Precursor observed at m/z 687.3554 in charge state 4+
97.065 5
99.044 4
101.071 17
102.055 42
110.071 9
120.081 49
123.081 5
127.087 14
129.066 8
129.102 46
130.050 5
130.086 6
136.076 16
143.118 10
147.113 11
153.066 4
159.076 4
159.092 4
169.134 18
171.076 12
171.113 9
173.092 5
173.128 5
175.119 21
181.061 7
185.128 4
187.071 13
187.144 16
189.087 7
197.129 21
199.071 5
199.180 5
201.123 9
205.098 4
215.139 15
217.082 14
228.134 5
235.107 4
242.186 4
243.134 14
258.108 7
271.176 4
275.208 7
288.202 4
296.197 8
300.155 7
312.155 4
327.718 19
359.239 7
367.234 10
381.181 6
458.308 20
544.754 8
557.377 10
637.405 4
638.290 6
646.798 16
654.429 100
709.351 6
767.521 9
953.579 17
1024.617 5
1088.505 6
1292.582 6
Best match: (+43.01)-KTFSHELSDFGLESTAGEIPVVAIR
ID confidence: fairly high
Modifications: carbamylation on the N-terminus; Elemental formula: C122H192N32O40; Monoisotopic mass: 2745.3974 Da; Precursor mass error: -1.8 ppm; Intensity explained: 77%; Bonds covered: 11 of 24; From protein: Protein disulfide-isomerase A3 (PDIA3, P30101); Position in protein: 305-329; Order not shown by the fragments: K1-D9, F10-G11, L12-T15, G17-E18
Marked peaks:
  101.071 int AG-CO
  102.055 immonium E
  110.071 immonium H
  120.081 immonium F
  129.066 int AG
  143.118 int GL-CO
  159.076 int GE-CO
  169.134 int PV-CO
  171.076 int ST-H2O
  171.113 int GL
  173.092 int TA
  173.128 int LS-CO
  175.119 y1
  185.128 int AI
  187.071 int GE
  189.087 int ST
  197.129 int PV
  199.071 int ES-H2O
  201.123 int LS
  205.098 int FG
  215.139 int EL-CO
  217.082 int ES
  235.107 int FS
  243.134 int EL
  258.108 int AGE
  271.176 y2-NH3
  288.202 y2
  296.197 int PVV
  300.155 int GLE
  327.718 y6^2+
  359.239 y3
  367.234 int PVVA
  458.308 y4
  544.754 b9^2+
  557.377 y5
  637.405 y6-NH3
  638.290 b11-NH3^2+
  646.798 b11^2+
  654.429 y6
  767.521 y7
  953.579 y9
  1024.617 y10
  1088.505 b9
  1292.582 b11

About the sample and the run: Taxonomy: Homo sapiens. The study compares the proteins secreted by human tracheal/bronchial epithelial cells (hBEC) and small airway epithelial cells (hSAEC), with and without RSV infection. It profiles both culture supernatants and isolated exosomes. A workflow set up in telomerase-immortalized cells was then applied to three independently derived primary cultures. Protein cleavage by trypsin. Fragmentation type: HCD.